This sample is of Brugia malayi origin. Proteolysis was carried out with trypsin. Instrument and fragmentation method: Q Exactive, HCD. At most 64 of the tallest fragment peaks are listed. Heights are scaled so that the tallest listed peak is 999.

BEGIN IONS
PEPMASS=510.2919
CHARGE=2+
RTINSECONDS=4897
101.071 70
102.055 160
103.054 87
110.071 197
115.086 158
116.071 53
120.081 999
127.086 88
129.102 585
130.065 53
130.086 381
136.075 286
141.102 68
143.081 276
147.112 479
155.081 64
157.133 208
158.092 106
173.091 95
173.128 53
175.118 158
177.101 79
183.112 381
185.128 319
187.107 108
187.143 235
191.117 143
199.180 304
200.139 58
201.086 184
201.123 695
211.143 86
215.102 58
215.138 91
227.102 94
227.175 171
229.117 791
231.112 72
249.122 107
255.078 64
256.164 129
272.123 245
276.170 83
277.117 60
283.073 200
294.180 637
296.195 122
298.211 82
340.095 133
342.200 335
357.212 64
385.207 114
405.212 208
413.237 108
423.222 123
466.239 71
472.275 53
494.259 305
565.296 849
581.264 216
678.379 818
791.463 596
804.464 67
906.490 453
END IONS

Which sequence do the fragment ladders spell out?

For the precursor at m/z 510.2919 in charge state 2+, the neutral mass is 1018.569 Da.

We read the y series from the C-terminus, starting from water plus a proton (19.018):
y1 147.112: +128.094 = K
y2 294.180: +147.068 = F
y3 423.222: +129.042 = E
y4 494.259: +71.037 = A
y5 565.296: +71.037 = A
y6 678.379: +113.083 = L/I
y7 791.463: +113.084 = L/I
y8 906.490: +115.027 = D
Mass difference, last y ion to MH+: 113.09 = L/I

From the N-terminus, the b series, with one proton (1.007) as its origin:
b2 229.117: +228.110 = a gap that may be D + L/I, or E + V, or M + P (this step gives no order)
b3 342.200: +113.083 = L/I

The spectrum matches LDILAAEFK, whose calculated mass is 1018.570 Da. The ladders do not distinguish L from I.

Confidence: 0.99
Fragment ions: 120.081 [F immonium] | 565.296 [y5] | 678.379 [y6] | 229.117 [b2] | 201.123 [a2] | 294.180 [y2] | 791.463 [y7] | 129.102 [y1-H2O] | 147.112 [y1] | 906.490 [y8] | 130.086 [y1-NH3] | 342.200 [b3] | 185.128 [internal LA] | 494.259 [y4] | 199.180 [internal IL-CO] | 143.081 [internal AA] | 272.123 [internal AAE] | 157.133 [internal LA-CO] | 405.212 [y3-H2O] | 201.086 [internal AE] | 227.175 [internal IL] | 102.055 [E immonium] | 115.086 [internal AA-CO] | 256.164 [internal LAA] | 423.222 [y3] | 385.207 [internal LAAE] | 413.237 [internal DILA] | 249.122 [internal EF-CO] | 173.091 [internal AE-CO] | 276.170 [y2-H2O] | 298.211 [internal ILA] | 277.117 [internal EF]